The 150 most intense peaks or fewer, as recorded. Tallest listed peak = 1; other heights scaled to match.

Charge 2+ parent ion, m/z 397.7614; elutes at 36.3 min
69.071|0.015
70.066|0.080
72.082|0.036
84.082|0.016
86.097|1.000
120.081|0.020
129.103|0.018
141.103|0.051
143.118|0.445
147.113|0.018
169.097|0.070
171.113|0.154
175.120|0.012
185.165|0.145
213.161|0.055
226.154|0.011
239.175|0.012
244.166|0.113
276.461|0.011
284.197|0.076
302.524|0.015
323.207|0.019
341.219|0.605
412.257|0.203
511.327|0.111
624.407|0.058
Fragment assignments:
m/z 147.113: y1
m/z 244.166: y2
m/z 341.219: y3
m/z 412.257: y4
m/z 511.327: y5
m/z 624.407: y6
m/z 171.113: b2
m/z 284.197: b3
m/z 129.103: y1-H2O
m/z 226.154: y2-H2O
m/z 323.207: y3-H2O
m/z 143.118: a2
m/z 141.103: AP-CO internal
m/z 169.097: AP internal
m/z 185.165: IV-CO internal
m/z 213.161: IV internal
m/z 70.066: Imm-P
m/z 72.082: Imm-V
m/z 84.082: Imm-K-NH3
m/z 86.097: Imm-L/I
Sequence: GLIVAPPK, very high
Molecular formula: C38H67N9O9; Intensity explained: 97%; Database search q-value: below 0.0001

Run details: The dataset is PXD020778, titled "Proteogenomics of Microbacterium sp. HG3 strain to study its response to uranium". The sample is from Microbacterium sp. The study examines the proteome of Microbacterium sp. HG3 exposed to 10 µM uranyl nitrate compared with unexposed control cultures. Samples were taken 30 min, 4 h and 24 h after exposure, and spectra were searched against a protein database derived from the strain's complete genome. Sample conditions: strain: HG3. The proteins underwent trypsin digestion. Spectra were acquired on Q Exactive HF.